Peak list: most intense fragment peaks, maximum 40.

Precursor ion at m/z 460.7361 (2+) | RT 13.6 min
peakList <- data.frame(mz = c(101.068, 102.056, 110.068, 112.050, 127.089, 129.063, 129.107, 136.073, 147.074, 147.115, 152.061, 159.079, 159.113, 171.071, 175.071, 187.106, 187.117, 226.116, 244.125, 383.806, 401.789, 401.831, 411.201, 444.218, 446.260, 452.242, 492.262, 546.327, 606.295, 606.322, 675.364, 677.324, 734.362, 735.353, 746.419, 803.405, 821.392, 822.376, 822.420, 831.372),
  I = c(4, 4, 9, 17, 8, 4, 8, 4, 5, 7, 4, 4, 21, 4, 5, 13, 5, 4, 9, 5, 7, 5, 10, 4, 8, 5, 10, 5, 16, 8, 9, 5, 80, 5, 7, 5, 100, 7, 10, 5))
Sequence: VSGANSMVR, 95%
Precursor mass error: +3.4 ppm
Explained intensity: 58%
Peaks accounted for: {"159.113": "a_2+", "187.106": "b_2+", "226.116": "b_3-H2O+", "244.125": "b_3+", "411.201": "y_8++", "492.262": "y_4+", "606.295": "y_5+", "734.362": "y_7+", "821.392": "y_8+"}

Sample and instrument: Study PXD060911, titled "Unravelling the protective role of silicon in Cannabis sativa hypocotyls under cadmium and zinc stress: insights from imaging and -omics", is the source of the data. The sample comes from Cannabis sativa. Sample details: material: hypocotyl; treatment: control. Protein cleavage by trypsin. Fragmentation was carried out by CID, with TripleTOF 6600 as the instrument.